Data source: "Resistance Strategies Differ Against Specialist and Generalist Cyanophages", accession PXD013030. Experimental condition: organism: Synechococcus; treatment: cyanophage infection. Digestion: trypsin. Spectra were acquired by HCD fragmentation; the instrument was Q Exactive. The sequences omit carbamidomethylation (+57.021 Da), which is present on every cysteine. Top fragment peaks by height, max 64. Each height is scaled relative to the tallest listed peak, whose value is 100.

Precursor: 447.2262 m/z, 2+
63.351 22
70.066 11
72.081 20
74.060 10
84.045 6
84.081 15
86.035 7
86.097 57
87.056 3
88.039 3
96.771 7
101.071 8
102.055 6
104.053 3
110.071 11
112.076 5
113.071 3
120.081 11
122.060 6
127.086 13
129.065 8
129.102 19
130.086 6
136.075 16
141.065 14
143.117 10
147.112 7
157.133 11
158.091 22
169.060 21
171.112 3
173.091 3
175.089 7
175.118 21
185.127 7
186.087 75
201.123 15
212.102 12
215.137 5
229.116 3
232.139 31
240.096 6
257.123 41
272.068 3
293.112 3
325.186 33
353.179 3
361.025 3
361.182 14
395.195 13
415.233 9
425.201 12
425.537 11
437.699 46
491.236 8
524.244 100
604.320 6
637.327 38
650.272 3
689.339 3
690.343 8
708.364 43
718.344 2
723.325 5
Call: ANALYEGR
ID confidence: 0.99
Alternative assignments: n/a
Monoisotopic mass: 892.4403 Da | Precursor error: -2.7 ppm | Backbone bonds with an ion: 6 of 7 | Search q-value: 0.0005
Identified fragments: 84.045 = immonium E-H2O | 86.097 = immonium L/I | 87.056 = immonium N | 102.055 = immonium E | 136.075 = immonium Y | 157.133 = internal AL-CO | 158.091 = a2 | 169.060 = b2-NH3 | 175.118 = y1 | 185.127 = internal AL | 186.087 = b2 | 232.139 = y2 | 240.096 = b3-NH3 | 257.123 = b3 | 293.112 = internal YE | 353.179 = b4-NH3 | 361.182 = y3 | 524.244 = y4 | 637.327 = y5 | 708.364 = y6